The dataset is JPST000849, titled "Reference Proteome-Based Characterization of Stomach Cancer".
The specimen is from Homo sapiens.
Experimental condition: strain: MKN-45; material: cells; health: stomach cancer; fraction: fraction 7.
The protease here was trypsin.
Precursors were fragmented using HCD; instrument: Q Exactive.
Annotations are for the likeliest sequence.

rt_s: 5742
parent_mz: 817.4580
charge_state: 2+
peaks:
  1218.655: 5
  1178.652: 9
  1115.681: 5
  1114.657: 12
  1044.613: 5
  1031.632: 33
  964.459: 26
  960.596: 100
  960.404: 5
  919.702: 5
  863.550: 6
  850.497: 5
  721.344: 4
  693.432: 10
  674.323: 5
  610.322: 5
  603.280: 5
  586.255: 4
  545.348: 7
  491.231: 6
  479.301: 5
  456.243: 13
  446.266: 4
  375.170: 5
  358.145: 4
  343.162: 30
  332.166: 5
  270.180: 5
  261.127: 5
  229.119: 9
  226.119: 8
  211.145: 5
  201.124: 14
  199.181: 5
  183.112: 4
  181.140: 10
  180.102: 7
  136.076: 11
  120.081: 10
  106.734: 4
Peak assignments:
mz,ion
181.140,y_1 +R[+6.0201]
479.301,y_4 +QAV
693.432,y_6 +TI
863.550,y_8 +GL
960.596,y_9 +P
1031.632,y_10 +A
1178.652,y_11 +M[+15.9949]
229.119,b_2 +DL
343.162,b_3 +N
456.243,b_4 +L
603.280,b_5 +M[+15.9949]
674.323,b_6 +A
586.255,b_5-NH3
610.322,b_6-CH4SO
201.124,a_2
226.119,internal-APG
261.127,internal-LM[+15.9949]
332.166,internal-LM[+15.9949]A
375.170,internal-NLM[+15.9949]
Putative peptide: DLNLM[+15.9949]APGLTIQAVR[+6.0201]
Confidence: near certain
Modifications: oxidation on M5 and a heavy SILAC label on R15; Error: +3.1 ppm; Intensity explained: 66%; Cleavages seen: 9 of 14; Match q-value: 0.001; Protein match: Erlin-1 (ERLIN1, O75477); Protein positions: 157-171; Taxon: Homo sapiens; Stretches of unproven order: D1-L2, G8-L9, T10-I11, Q12-V14